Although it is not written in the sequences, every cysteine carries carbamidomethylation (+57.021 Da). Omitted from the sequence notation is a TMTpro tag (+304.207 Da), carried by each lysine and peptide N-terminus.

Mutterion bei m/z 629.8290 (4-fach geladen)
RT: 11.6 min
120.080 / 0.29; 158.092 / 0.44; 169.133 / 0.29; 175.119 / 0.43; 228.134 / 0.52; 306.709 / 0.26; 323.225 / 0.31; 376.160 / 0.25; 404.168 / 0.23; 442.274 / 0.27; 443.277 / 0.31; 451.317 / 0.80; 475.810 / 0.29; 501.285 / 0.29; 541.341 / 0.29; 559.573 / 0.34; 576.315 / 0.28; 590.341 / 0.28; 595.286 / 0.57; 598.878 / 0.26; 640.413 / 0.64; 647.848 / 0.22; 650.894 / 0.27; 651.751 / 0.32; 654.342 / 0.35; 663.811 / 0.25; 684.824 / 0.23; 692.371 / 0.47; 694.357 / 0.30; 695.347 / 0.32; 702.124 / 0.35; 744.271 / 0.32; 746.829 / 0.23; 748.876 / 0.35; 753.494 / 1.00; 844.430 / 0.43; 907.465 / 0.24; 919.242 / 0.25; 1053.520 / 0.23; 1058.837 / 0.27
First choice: HVVLPVDDDSDLNVVASFDR, 0.99
Modifications: only the fixed ones; Error: -0.4 ppm; Explained intensity: 38%; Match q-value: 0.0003; Organism: Homo sapiens; Precursor neutral mass: 2515.287 Da
Labelled peaks:
- b4, 753.49
- b3, 640.41
- y5, 595.29
- y1-NH3, 158.09
- y1, 175.12
- b11++, 748.88
- y6, 694.36
- F immonium, 120.08
- b2, 541.34
- b8++, 590.34
- b1, 442.27
- y8, 907.47
- b9++, 647.85

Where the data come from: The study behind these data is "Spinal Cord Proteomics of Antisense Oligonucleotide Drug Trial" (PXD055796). This one is from Homo sapiens. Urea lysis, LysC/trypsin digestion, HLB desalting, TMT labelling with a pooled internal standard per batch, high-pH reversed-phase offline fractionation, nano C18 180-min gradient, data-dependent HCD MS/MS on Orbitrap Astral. Experimental condition: run type: fraction series; material: spinal cord tissue; extract: high-pH reversed-phase peptide fraction; fraction: 62. Digestion: trypsin. These are HCD spectra acquired on Orbitrap Astral.